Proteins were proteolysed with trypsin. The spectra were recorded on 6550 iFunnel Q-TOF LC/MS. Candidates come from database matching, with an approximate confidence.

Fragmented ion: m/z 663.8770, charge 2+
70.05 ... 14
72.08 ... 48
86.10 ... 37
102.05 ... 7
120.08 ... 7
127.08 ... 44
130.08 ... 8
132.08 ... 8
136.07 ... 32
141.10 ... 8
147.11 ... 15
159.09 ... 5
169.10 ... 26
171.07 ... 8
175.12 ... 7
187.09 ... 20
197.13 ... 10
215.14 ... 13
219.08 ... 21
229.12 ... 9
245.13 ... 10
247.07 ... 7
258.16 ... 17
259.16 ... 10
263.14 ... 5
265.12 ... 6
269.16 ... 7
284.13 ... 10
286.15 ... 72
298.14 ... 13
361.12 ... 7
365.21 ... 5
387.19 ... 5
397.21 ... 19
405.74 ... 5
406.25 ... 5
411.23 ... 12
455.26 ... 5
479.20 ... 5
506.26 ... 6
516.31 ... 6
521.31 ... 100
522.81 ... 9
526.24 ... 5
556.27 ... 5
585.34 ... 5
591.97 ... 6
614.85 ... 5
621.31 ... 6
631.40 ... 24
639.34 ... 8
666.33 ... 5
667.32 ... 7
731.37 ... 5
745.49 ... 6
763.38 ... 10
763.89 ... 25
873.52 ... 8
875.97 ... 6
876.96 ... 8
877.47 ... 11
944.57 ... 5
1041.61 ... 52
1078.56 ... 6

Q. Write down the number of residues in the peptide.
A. A total of 11 residues.

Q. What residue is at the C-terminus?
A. R = arginine.

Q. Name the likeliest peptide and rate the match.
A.
1. VWPAELPLFVR (confidence 99%)

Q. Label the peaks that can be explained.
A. V immonium (72.08); L/I immonium (86.10); E immonium (102.05); F immonium (120.08); W immonium (159.09); y1 (175.12); a2 (258.16); b2 (286.15); int PAEL (411.23); y9 2+ (521.31); y5 (631.40); y7 (873.52); y8 (944.57); y9 (1041.61)

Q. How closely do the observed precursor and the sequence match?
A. The calculated value is m/z 663.8821, and the resulting error is -7.6 ppm.

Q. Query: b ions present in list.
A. b2.

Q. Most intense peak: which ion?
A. It is y9 2+ at m/z 521.31: the last 9 residues (PAELPLFVR), charge 2+.

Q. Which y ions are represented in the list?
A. y1, y5, y7, y8 and y9.